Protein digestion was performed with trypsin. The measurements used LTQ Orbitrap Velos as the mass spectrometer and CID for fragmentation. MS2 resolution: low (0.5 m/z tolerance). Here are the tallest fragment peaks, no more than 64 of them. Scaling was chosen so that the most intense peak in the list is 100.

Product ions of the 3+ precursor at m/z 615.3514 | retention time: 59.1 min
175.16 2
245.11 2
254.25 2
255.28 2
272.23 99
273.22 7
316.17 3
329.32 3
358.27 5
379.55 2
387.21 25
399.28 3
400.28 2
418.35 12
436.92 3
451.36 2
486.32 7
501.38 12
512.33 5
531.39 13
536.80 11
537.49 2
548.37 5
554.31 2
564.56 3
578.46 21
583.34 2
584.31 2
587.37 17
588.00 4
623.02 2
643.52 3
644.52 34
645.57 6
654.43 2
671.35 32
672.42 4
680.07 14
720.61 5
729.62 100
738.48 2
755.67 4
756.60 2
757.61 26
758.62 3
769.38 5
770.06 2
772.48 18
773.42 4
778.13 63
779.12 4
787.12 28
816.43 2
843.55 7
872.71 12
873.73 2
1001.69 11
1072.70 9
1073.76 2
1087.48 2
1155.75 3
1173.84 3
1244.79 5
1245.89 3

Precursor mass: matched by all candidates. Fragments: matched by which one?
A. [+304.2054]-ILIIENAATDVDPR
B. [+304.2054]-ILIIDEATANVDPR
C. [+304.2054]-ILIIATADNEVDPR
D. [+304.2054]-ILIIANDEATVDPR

Answer: B ([+304.2054]-ILIIDEATANVDPR). Totals of matched b and y ions: 10 for A, 17 for B, 10 for C and 13 for D.

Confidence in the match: secure, 99%
Labelled peaks:
ion	m/z
y1	175.16
y2-H2O	254.25
y2-NH3	255.28
y2	272.23
y3	387.21
b1	418.35
y4	486.32
b6^2	501.38
b2	531.39
b7^2	536.80
b8-H2O^2	578.46
y5-NH3	583.34
b8^2	587.37
b3	644.52
b3+i	645.57
y6-NH3	654.43
y6	671.35
y6+i	672.42
b10^2	680.07
b11-H2O^2	720.61
b11^2	729.62
b4	757.61
b4+i	758.62
y7	772.48
y7+i	773.42
b12-H2O^2	778.13
b12^2	787.12
y8	843.55
b5	872.71
b5+i	873.73
b6	1001.69
b7	1072.70
b7+i	1073.76
y10	1087.48
b8-H2O	1155.75
b8	1173.84
b9	1244.79
b9+i	1245.89